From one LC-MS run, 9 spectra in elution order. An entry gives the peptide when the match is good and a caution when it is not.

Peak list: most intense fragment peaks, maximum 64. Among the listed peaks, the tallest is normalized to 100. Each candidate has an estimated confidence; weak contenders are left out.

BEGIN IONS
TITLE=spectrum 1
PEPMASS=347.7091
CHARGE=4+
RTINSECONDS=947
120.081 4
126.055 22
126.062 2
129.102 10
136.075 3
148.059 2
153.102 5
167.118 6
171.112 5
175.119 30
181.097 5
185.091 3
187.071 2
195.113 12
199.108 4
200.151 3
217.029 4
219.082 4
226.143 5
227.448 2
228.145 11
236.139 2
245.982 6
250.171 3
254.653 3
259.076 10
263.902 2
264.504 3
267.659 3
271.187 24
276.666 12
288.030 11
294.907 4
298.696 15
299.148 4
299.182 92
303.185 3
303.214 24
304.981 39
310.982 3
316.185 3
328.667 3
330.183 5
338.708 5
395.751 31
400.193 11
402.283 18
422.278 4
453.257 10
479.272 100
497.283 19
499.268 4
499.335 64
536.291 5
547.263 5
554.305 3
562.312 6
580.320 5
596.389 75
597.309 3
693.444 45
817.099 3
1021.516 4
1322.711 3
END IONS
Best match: RAAPTTPPPPVKR (confidence 99%)
Modifications: none; Error: -1.6 ppm
What each peak is:
479.272  b5-H2O
299.182  b3
596.389  y5
499.335  y4
693.444  y6
395.751  y7^2
175.119  y1
271.187  a3
303.214  y2
497.283  b5
402.283  y3
298.696  y5^2
195.113  int(PP)
228.145  b2
167.118  y4^3
580.320  b6-H2O
171.112  int(PT-CO)
181.097  int(PT-H2O)
338.708  y6-NH3^2
422.278  int(PPVK)
199.108  int(PT)
200.151  a2
250.171  y4^2

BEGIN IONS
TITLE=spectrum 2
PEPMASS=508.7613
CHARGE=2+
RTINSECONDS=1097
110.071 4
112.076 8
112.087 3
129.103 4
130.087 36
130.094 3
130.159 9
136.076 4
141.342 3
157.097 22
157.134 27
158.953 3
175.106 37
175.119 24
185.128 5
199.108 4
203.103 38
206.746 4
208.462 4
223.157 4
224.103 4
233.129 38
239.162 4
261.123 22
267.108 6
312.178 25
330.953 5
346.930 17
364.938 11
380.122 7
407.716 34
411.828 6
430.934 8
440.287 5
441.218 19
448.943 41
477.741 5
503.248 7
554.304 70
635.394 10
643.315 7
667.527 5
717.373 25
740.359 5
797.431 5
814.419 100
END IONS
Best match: TTPYLQ(+0.98)HR (confidence 99%)
Modifications: deamidation on Q6; Error: -0.6 ppm
What each peak is:
814.419  y6
554.304  y4
203.103  b2
233.129  int(PY-CO)
175.106  a2
407.716  y6^2
312.178  y2
717.373  y5
175.119  y1
261.123  int(PY)
441.218  y3
503.248  int(PYLQ(+0.98))
267.108  int(Q(+0.98)H)
199.108  int(TP)
136.076  immonium Y
110.071  immonium H
112.087  immonium R-NH3

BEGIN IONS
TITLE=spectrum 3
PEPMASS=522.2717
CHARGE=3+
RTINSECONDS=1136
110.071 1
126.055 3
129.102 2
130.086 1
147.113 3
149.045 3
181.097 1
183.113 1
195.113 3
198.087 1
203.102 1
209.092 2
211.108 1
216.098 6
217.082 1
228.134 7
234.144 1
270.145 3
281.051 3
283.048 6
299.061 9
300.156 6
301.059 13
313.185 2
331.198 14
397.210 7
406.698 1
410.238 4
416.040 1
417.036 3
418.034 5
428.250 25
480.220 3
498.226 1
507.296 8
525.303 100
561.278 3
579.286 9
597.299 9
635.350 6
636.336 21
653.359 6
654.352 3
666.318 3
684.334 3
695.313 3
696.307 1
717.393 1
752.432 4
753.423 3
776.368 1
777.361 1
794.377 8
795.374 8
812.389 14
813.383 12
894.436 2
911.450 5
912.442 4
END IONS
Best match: GTHTTVSQVQPPPSK picked at isotope +1 (confidence 50%); GTHTTVSQ(+0.98)VQPPPSK (confidence 35%)
What each peak is (best match):
525.303  y5
428.250  y4
636.336  y6-NH3
812.389  b8
331.198  y3
579.286  b6-H2O
597.299  b6
795.374  b8-H2O+i
507.296  y5-H2O
794.377  b8-H2O
228.134  int(QV)
216.098  int(SQ)
653.359  y6
635.350  y6-H2O
911.450  b9
410.238  y4-H2O
752.432  y7
195.113  int(PP)
147.113  y1
684.334  b7
666.318  b7-H2O
480.220  b5-H2O
894.436  b9-NH3
129.102  y1-H2O
313.185  y3-H2O
198.087  int(SQ-H2O)
498.226  b5
203.102  int(TT)
234.144  y2
130.086  y1-NH3
406.698  b8^2
110.071  immonium H

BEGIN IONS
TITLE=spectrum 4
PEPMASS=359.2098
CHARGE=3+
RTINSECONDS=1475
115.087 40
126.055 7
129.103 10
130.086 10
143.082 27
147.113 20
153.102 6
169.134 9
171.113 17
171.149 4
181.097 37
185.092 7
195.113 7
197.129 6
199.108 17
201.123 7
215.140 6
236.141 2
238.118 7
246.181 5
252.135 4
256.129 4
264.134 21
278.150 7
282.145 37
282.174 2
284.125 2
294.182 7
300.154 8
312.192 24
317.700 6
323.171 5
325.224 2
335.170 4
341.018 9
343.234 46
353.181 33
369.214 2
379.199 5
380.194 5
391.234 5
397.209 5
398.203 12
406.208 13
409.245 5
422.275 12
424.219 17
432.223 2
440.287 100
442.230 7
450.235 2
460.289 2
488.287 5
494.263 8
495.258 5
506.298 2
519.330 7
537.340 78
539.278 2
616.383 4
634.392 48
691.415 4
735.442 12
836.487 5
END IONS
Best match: AAPTTPPPPVK (confidence 99%)
Modifications: none; Error: +0.2 ppm
What each peak is:
440.287  y4
537.340  y5
634.392  y6
343.234  y3
115.087  a2
282.145  int(PTT-H2O)
181.097  int(PT-H2O)
143.082  b2
147.113  y1
199.108  int(PT)
424.219  b5-H2O
171.113  int(PT-CO)
735.442  y7
422.275  y4-H2O
130.086  y1-NH3
129.103  y1-H2O
169.134  int(PV-CO)
300.154  int(PTT)
494.263  int(PTTPP)
195.113  int(PP)
442.230  b5
294.182  int(PPV)
317.700  y6^2
197.129  int(PV)
391.234  int(PPPV)
488.287  int(PPPPV)
397.209  int(PTTP)
246.181  y2
323.171  b4-H2O
836.487  y8
539.278  b6
325.224  y3-H2O

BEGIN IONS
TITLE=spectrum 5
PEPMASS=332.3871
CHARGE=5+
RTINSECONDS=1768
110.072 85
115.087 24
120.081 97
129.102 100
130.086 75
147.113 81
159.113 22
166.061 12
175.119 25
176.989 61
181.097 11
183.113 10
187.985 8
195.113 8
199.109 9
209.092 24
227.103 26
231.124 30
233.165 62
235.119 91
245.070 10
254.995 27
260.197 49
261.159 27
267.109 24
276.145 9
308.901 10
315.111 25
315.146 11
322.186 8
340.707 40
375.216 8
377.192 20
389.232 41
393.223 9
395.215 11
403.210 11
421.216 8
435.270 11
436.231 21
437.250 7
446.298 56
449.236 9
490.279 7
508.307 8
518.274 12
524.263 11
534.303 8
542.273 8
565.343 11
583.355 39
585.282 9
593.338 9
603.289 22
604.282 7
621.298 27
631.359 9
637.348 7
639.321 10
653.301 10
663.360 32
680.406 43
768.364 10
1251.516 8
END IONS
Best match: IFKHEPQ(+0.98)PPHSVLK (confidence 98%)
Modifications: deamidation on Q7; Error: +0.2 ppm
What each peak is:
129.102  y1-H2O
120.081  immonium F
235.119  int(PH)
110.072  immonium H
147.113  y1
130.086  y1-NH3
233.165  a2
446.298  y4
260.197  y2
680.406  y6
389.232  y7^2
340.707  y6^2
583.355  y5
261.159  b2
227.103  int(EP)
267.109  int(HE)
209.092  int(EP-H2O)
518.274  int(PPHSV)
565.343  y5-H2O
199.109  int(EP-CO)
631.359  int(PPHSVL)
195.113  int(PP)
534.303  int(PHSVL)
508.307  b4-H2O
542.273  int(FKHE)
421.216  int(PHSV)
437.250  int(HSVL)
637.348  b5-H2O

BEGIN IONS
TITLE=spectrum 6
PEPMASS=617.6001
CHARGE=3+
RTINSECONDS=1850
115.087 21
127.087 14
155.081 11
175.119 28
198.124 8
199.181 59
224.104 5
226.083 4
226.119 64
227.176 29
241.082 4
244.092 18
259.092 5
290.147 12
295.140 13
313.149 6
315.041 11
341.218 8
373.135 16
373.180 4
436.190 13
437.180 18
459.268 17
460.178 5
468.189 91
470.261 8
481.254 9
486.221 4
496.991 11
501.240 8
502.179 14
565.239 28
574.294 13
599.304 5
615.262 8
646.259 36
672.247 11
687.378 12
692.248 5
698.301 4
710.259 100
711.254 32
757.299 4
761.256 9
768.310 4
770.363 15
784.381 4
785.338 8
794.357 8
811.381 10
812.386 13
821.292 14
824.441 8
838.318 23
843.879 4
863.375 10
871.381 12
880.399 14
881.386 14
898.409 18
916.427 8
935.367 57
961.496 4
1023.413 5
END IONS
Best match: ILNEEETSPQC(+57.02)Q(+0.98)MDR (confidence 98%)
Modifications: carbamidomethylation on C11 and deamidation on Q12; Error: -2.0 ppm
What each peak is:
710.259  y5
468.189  y7^2
226.119  int(PQ)
199.181  a2
935.367  y7
227.176  b2
175.119  y1
838.318  y6
244.092  int(NE)
898.409  b8-H2O
373.135  int(NEE)
502.179  int(NEEE)
821.292  y6-NH3
295.140  int(SPQ-H2O)
290.147  y2
811.381  b7-H2O
761.256  int(PQC(+57.02)Q(+0.98)MD)
198.124  int(PQ-CO)
916.427  b8
470.261  b4
341.218  b3
313.149  int(SPQ)
259.092  int(EE)
599.304  b5
692.248  y5-H2O
226.083  int(NE-H2O)
241.082  int(EE-H2O)
486.221  int(LNEE)

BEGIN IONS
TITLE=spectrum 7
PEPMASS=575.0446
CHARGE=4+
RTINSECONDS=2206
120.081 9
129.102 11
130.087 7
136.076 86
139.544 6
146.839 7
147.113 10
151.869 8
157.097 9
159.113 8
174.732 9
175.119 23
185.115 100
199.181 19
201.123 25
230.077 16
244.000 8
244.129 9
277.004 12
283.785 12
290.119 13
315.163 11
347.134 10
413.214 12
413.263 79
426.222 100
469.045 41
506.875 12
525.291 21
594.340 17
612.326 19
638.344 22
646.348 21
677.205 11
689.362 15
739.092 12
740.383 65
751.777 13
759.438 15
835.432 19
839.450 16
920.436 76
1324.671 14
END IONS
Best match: SPLDKDTYPPSASVVGASVGGHR (confidence 90%)
Modifications: none; Error: +2.0 ppm
What each peak is:
426.222  y4
136.076  immonium Y
920.436  b8
740.383  y8
175.119  y1
525.291  y5
612.326  y6
839.450  y9
689.362  y15^2
157.097  a2
244.129  int(DK)

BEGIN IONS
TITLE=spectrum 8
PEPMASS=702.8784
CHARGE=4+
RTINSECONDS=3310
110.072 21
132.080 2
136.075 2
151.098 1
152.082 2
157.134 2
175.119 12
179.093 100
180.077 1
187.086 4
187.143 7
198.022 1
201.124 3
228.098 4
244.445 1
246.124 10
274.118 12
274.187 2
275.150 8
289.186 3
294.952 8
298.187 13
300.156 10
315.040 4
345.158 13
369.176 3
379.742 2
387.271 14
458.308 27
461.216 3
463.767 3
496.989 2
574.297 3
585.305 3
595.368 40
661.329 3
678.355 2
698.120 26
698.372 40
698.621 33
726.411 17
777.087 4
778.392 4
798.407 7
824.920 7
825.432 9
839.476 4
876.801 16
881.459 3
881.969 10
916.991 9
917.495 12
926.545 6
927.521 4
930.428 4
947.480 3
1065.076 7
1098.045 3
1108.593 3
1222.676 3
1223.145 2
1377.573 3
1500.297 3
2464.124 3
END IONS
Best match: (+43.01)-HIADLSPGDKLRMEYLSLMHAIVR (confidence 90%)
Modifications: carbamylation on the N-terminus; Error: +9.6 ppm
What each peak is:
595.368  y5
698.372  parent-H2O^4
698.621  parent-NH3^4
458.308  y4
110.072  immonium H
726.411  y6
876.801  y23^3
387.271  y3
298.187  y5^2
175.119  y1
300.156  int(IAD)
1065.076  y18^2
777.087  y20^3
201.124  int(LS)
1108.593  y19^2
463.767  y8^2
136.075  immonium Y
274.187  y2

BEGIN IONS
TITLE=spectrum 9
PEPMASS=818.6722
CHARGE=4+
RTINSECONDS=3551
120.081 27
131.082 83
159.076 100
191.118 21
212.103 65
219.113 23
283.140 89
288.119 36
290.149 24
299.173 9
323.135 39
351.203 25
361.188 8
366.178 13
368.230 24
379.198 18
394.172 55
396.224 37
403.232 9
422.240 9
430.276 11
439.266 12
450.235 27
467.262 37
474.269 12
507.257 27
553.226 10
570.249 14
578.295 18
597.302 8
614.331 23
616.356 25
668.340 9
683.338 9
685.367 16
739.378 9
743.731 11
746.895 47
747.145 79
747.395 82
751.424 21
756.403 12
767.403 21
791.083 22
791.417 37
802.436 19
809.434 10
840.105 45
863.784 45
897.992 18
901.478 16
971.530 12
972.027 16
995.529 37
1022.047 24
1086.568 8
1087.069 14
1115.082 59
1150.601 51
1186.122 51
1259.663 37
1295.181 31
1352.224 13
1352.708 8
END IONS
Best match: SAEPNALAFAAGETFLVLERSSAHWWLAAR (confidence 99%)
Modifications: none; Error: +0.7 ppm
What each peak is:
159.076  b2
283.140  int(PNA)
131.082  a2
747.395  y27^4+2i
747.145  y27^4+i
212.103  int(PN)
1115.082  y19^2
1186.122  y21^2
1150.601  y20^2
746.895  y27^4
840.105  y22^3
863.784  y23^3
1259.663  y22^2
791.417  y21^3+i
396.224  int(PNAL)
995.529  y27^3
467.262  int(PNALA)
288.119  b3
1295.181  y23^2
120.081  immonium F
616.356  y5
290.149  int(AFA)
1022.047  y17^2
219.113  int(AF)
614.331  int(PNALAF)
791.083  y21^3
191.118  int(AF-CO)
767.403  y20^3
802.436  y6
897.992  y15^2
972.027  y16^2+i
901.478  y24^3
570.249  b6
1087.069  y18^2+i
971.530  y16^2
743.731  y19^3
430.276  y4
553.226  b6-NH3
683.338  b7
403.232  int(ALAF)
299.173  int(NAL)
361.188  int(AFAA)
1086.568  y18^2

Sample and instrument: Sample organism: Homo sapiens. Proteolytic enzyme: trypsin. Precursor fragmentation: HCD.